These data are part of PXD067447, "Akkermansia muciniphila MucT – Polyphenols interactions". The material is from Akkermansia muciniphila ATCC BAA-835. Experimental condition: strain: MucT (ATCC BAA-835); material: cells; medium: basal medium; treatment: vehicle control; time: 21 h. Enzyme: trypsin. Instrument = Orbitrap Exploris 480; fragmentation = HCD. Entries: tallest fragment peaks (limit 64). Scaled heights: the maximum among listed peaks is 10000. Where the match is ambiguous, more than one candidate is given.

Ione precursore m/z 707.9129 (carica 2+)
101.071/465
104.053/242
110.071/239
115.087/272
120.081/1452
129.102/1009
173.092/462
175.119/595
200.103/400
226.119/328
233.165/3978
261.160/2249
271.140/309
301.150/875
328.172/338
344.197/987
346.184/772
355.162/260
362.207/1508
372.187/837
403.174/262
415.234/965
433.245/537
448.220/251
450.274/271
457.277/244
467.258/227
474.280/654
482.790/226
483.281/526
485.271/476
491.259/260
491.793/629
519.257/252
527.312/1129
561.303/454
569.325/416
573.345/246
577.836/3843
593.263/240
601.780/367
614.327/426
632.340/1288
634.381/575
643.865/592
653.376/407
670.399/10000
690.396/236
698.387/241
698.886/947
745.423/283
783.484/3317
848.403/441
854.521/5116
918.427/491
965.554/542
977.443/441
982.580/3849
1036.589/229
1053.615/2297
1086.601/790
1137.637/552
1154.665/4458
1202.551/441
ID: FITAQALPVKGNR
Posterior probability: 99%
Formula: C64H107N19O17 | Calculated monoisotopic mass: 1413.8092 Da | Precursor mass error: +1.4 ppm | Matched intensity: 85% | Backbone bonds with an ion: 11 of 12 | Precursor neutral mass: 1413.811 Da
Assigned peaks: y6 670.399; y8 854.521; y11 1154.665; a2 233.165; y9 982.580; y11++ 577.836; y7 783.484; y10 1053.615; b2 261.160; b3 362.207; immonium F 120.081; b6 632.340; y10++ 527.312; b3-H2O 344.197; b4-H2O 415.234; int(TAQ) 301.150; int(TAQA) 372.187; y3 346.184; y4 474.280; y9++ 491.793; y1 175.119; y12++ 634.381; y11-NH3 1137.637; y9-NH3 965.554; b4 433.245; y9-NH3++ 483.281; immonium Q 101.071; int(TA) 173.092; b5 561.303; b6-H2O 614.327; y11-NH3++ 569.325; y6-NH3 653.376; int(AQ) 200.103; y3-H2O 328.172; int(AQA) 271.140; b7 745.423; y5 573.345; y10-NH3 1036.589